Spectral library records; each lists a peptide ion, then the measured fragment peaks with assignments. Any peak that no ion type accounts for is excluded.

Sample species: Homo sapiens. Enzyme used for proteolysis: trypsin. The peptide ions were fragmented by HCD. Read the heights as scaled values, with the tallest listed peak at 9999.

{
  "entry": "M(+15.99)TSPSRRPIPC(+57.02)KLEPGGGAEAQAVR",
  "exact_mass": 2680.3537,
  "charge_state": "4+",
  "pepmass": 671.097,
  "peak_mz": [127.087,155.082,175.119,186.087,269.125,274.187,340.161,345.226,473.284,506.762,544.321,628.309,650.317,655.349,656.335,673.363,714.366,744.404,761.907,770.904,801.421,835.432,858.442,915.464,1012.519],
  "RelativeIntensity": [1089,2074,3916,1169,1254,2309,1543,3567,5717,7729,9999,1139,1592,1538,1049,7406,2842,2385,1299,1932,2595,5200,5136,7519,6064],
  "ann": ["internal PG-CO","internal PG","y1","internal GGA","internal PGGG","y2","internal PGGGA","y3","y4","y11 2+","y5","internal PC(+57.02)KLE","b11 2+","y6-H2O","y6-NH3","y6","b12 2+","y7","b13-H2O 2+","b13 2+","y8","b14 2+","y9","y10","y11"]
}
Assignment confidence: near certain, 99%

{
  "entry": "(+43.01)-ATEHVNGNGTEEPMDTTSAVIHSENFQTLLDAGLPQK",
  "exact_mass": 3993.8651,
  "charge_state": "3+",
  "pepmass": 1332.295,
  "peak_mz": [275.171,344.127,354.213,372.225,485.309,542.330,613.368,695.300,728.396,752.317,841.481,866.369,899.449,954.553,1024.428,1055.621,1153.472,1264.505,1282.515,1444.751,1510.605,1573.799,1625.653,1660.859,1797.892,1910.964,2084.867],
  "RelativeIntensity": [364,647,616,9999,503,1116,2900,2856,1249,417,748,752,426,458,332,547,1009,332,2798,444,492,412,695,1050,1179,491,540],
  "ann": ["y2","internal PMD","y3-H2O","y3","y4","y5","y6","b6","y7","b7","y8","b8","y16 2+","y9","b10","y10","b11","b12-H2O","b12","y13","b14","y14","b15","y15","y16","y17","b20"]
}
Assignment confidence: near certain, 99%